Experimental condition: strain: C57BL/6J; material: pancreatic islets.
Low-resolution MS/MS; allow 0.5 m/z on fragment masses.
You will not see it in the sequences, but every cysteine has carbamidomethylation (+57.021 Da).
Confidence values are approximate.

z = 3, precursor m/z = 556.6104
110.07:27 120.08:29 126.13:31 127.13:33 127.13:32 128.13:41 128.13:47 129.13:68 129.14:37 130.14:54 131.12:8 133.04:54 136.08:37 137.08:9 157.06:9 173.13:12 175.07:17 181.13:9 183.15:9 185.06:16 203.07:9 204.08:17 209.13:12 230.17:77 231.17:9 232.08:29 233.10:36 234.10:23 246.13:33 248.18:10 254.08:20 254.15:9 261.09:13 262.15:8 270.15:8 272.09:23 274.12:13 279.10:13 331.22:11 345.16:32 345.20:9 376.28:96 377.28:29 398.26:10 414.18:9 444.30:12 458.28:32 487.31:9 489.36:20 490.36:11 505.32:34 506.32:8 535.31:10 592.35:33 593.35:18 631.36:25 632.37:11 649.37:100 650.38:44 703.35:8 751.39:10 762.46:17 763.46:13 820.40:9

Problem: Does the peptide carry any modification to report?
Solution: The answer is no.

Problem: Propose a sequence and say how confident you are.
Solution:
#1 FLDEGSLCGLSIAASK	good, 90%

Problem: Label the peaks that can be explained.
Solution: 120.08: immonium F; 129.13: y1-H2O; 233.10: a2; 261.09: b2; 376.28: y4 or b3; 487.31: b4-H2O; 489.36: y5; 505.32: b4; 506.32: b4 M+1; 631.36: b6-H2O; 632.37: b6-H2O M+1; 649.37: b6; 650.38: b6 M+1; 762.46: b7

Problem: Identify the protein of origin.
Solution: U3 small nucleolar RNA-associated protein 18 homolog (Utp18, Q5SSI6), residues 416 to 431.